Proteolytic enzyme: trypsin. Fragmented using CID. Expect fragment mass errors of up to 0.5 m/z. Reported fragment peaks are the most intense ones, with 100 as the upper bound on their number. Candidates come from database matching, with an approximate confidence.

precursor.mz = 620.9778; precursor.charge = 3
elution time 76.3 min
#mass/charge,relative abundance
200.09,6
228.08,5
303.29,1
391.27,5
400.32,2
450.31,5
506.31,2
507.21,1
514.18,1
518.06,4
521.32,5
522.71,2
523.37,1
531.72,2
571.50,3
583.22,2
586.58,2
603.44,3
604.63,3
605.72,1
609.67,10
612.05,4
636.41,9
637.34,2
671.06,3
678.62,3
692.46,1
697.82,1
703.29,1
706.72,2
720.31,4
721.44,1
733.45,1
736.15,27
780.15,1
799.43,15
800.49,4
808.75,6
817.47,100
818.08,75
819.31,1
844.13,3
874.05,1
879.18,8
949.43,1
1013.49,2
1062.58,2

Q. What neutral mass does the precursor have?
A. It comes to 1859.912 Da, via (m/z − 1.00728) × 3.

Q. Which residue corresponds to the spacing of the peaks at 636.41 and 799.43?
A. Peak-to-peak difference 163.02; matches tyrosine (Y), residue mass 163.06.

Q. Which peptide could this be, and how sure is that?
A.
#1 NLYDDVKTLYDAFQR	99%

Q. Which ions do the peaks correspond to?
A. 228.08 (b2), 391.27 (b3), 400.32 (y6++), 450.31 (y3), 506.31 (b4), 521.32 (y4), 531.72 (b9++), 571.50 (y9++), 612.05 (y10-H2O++), 636.41 (y5), 637.34 (y5 13C), 671.06 (b11++), 678.62 (y11++), 720.31 (b6), 721.44 (b6 13C), 736.15 (y12++), 799.43 (y6), 800.49 (y6 13C), 817.47 (y13++), 844.13 (b14++), 1062.58 (b9)

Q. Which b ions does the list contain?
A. b2, b3, b4, b6, b9, b11 and b14.

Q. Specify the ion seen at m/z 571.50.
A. mz=571.50; ion=y9++; description=the last 9 residues (KTLYDAFQR), charge 2+

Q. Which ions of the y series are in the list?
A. y3, y4, y5, y6, y9, y11, y12 and y13.

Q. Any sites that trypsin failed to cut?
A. Cleavage did not occur after K7; the total is 1.